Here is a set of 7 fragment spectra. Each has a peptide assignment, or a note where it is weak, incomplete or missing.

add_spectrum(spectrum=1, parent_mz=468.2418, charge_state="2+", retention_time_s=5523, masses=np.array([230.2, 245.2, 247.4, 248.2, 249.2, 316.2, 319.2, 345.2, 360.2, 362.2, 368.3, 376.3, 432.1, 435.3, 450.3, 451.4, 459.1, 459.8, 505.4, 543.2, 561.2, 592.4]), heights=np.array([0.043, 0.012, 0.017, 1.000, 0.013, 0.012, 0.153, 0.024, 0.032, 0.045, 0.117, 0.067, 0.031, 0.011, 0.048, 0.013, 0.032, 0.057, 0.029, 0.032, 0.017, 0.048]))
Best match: no reliable match

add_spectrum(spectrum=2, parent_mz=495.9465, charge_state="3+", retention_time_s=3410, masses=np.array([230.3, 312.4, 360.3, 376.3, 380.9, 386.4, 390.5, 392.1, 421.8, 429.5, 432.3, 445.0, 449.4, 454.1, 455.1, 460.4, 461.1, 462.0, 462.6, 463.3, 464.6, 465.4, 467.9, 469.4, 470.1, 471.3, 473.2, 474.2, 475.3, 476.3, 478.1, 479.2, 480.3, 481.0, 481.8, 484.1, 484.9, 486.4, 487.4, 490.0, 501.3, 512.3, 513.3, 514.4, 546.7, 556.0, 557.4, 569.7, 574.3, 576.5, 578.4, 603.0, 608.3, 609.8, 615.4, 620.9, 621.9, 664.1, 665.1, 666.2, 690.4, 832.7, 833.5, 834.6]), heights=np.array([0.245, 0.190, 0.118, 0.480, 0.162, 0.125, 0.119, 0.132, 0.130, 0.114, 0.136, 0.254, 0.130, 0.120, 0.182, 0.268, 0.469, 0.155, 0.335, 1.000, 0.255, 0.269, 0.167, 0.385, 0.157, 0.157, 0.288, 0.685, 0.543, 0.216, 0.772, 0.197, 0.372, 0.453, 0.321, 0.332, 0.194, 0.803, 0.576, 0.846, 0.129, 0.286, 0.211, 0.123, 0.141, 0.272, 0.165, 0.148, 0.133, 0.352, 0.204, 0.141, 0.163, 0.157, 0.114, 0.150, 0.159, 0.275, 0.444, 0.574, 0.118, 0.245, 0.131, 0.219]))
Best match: no reliable match

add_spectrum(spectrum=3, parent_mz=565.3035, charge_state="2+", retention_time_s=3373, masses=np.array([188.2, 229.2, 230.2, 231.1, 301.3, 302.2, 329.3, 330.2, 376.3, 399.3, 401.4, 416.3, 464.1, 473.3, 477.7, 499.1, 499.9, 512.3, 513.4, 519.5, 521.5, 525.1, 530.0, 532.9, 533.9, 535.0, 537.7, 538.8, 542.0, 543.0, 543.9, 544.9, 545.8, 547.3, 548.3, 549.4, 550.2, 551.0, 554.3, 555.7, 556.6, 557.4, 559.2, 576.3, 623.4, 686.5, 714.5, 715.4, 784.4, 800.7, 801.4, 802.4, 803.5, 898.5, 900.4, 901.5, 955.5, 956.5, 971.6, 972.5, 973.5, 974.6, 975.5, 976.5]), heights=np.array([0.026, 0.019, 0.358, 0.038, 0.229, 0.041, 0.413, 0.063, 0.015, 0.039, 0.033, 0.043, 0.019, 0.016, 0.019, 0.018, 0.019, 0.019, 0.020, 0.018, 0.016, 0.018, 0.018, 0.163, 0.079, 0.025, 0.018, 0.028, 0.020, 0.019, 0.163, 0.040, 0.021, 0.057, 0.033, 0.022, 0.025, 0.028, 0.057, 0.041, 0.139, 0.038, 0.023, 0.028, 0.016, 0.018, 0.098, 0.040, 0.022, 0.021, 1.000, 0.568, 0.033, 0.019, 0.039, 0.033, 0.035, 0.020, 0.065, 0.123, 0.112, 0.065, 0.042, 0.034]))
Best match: (+229.16)-VPQC(+57.02)PSGR - favoured
Explained peaks: 801.4 is y7, 802.4 is y7 M+1, 329.3 is b1, 301.3 is a1, 556.6 is precursor-H2O++, 714.5 is b4, 554.3 is b3, 416.3 is y4, 715.4 is b4 M+1, 399.3 is y4-NH3, 955.5 is b7, 401.4 is y7++, 576.3 is y5, 559.2 is y5-NH3, 784.4 is y7-NH3, 956.5 is b7 M+1, 898.5 is b6

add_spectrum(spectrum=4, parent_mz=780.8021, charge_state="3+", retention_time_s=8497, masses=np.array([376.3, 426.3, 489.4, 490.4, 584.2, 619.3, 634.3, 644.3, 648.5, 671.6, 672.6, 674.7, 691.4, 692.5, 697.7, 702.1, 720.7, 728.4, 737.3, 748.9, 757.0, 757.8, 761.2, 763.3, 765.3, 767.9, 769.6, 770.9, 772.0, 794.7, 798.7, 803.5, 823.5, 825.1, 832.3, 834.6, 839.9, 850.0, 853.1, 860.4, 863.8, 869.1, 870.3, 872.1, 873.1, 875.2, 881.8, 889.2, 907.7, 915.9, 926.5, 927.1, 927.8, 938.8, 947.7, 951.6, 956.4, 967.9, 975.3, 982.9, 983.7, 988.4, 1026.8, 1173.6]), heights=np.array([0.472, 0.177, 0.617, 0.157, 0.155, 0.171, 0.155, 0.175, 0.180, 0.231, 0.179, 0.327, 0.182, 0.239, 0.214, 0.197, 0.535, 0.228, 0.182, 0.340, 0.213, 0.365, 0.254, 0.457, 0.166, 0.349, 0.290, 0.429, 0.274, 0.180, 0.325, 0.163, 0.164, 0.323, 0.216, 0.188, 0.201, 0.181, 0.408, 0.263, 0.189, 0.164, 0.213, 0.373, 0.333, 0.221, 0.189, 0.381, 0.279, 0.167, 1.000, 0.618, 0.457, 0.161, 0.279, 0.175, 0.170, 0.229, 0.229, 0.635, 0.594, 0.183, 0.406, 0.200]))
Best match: (+229.16)-AQLELYPEPLLVANAIK(+229.16) - probable
Calculated monoisotopic mass: 2339.3870 Da; Error: -1.1 ppm
Explained peaks: 926.5 is b15++, 982.9 is b16++, 489.4 is y2, 376.3 is y1, 748.9 is b11++, 674.7 is y4, 798.7 is b12++, 825.1 is b13-H2O++, 947.7 is b6, 692.5 is b10++, 671.6 is b4, 697.7 is y11++, 1173.6 is b8, 490.4 is y2 M+1

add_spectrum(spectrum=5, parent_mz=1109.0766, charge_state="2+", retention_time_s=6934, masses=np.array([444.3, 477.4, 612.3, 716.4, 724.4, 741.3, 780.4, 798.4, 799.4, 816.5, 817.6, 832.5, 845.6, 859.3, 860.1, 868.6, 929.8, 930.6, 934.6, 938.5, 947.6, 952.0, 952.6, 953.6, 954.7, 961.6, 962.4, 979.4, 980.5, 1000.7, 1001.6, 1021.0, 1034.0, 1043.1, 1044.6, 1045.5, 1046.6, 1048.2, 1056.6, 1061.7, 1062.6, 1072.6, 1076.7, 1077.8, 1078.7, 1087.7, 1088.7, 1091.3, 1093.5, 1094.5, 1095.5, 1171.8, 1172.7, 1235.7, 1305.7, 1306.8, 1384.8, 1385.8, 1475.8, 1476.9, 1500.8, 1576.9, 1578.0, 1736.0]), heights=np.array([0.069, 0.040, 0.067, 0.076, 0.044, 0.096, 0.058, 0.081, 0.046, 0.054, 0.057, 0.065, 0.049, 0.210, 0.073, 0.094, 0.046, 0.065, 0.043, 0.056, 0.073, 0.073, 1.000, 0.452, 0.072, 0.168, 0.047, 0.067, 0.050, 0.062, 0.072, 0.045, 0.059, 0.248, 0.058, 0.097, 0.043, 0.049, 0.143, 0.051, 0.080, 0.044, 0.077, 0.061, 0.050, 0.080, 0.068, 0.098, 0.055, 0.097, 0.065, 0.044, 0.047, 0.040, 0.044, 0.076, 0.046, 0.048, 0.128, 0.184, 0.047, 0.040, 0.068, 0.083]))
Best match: not identified

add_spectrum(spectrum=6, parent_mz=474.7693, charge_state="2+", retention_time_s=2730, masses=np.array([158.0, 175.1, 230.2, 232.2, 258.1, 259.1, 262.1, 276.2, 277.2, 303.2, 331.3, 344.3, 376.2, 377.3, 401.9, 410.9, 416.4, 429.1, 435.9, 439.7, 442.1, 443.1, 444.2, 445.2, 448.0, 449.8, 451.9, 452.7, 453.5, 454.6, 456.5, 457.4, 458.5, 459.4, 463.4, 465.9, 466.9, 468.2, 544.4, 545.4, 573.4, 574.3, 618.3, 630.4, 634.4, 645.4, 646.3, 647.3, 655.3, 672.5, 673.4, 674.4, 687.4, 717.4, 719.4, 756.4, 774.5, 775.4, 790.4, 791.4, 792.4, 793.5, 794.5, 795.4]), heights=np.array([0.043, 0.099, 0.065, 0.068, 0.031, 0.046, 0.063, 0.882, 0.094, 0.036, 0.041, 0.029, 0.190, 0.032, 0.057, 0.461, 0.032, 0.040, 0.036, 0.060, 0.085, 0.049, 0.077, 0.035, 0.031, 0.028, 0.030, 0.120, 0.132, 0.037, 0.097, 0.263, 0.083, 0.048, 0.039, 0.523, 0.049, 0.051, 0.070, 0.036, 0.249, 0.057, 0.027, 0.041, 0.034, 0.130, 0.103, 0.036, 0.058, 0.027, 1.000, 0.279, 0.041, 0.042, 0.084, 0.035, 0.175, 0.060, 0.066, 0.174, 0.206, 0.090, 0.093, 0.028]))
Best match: (+229.16)-TIEGSGR - favoured
Explained peaks: 465.9 is precursor-H2O++, 573.4 is b3, 376.2 is y4, 774.5 is b6, 175.1 is y1, 232.2 is y2, 775.4 is b6 M+1, 574.3 is b3 M+1, 158.0 is y1-NH3, 717.4 is b5, 630.4 is b4, 331.3 is b1, 303.2 is a1, 756.4 is b6-H2O, 377.3 is y4 M+1, 618.3 is y6

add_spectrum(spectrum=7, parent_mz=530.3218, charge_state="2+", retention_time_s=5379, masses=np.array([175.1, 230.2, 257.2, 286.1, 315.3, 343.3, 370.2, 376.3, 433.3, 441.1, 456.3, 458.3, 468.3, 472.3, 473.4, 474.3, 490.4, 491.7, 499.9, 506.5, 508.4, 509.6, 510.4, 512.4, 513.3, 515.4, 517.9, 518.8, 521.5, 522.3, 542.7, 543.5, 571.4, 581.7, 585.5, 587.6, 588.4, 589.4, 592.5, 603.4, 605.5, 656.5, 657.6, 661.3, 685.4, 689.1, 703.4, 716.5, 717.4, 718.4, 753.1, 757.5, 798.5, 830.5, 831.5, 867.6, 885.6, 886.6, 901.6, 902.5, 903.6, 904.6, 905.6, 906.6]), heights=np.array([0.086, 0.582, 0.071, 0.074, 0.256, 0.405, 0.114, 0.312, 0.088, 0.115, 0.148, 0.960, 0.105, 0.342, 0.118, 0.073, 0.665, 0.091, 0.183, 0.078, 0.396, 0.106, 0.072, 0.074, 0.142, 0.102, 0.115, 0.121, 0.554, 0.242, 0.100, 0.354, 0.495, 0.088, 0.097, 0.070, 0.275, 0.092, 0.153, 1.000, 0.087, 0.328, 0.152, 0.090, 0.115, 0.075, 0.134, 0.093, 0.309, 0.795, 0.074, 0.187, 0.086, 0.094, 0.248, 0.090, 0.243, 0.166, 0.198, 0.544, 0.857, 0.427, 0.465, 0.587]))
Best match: (+229.16)-LEALTQR - favoured
Explained peaks: 521.5 is precursor-H2O++, 343.3 is b1, 543.5 is b3, 472.3 is b2, 656.5 is b4, 717.4 is y6, 588.4 is y5, 315.3 is a1, 885.6 is b6, 757.5 is b5, 886.6 is b6 M+1, 657.6 is b4 M+1, 473.4 is b2 M+1, 515.4 is a3, 589.4 is y5 M+1, 867.6 is b6-H2O, 175.1 is y1

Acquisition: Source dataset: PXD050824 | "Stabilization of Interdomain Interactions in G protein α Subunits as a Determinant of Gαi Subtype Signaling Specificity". Material from Homo sapiens was analysed. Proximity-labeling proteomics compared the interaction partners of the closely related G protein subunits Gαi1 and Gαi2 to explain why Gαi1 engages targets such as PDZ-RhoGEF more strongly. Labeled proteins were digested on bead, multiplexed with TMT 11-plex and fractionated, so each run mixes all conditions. The peptides result from digestion with trypsin. The instrument in this experiment was Orbitrap Fusion; ions were fragmented by CID. Low-resolution MS/MS; allow 0.5 m/z on fragment masses.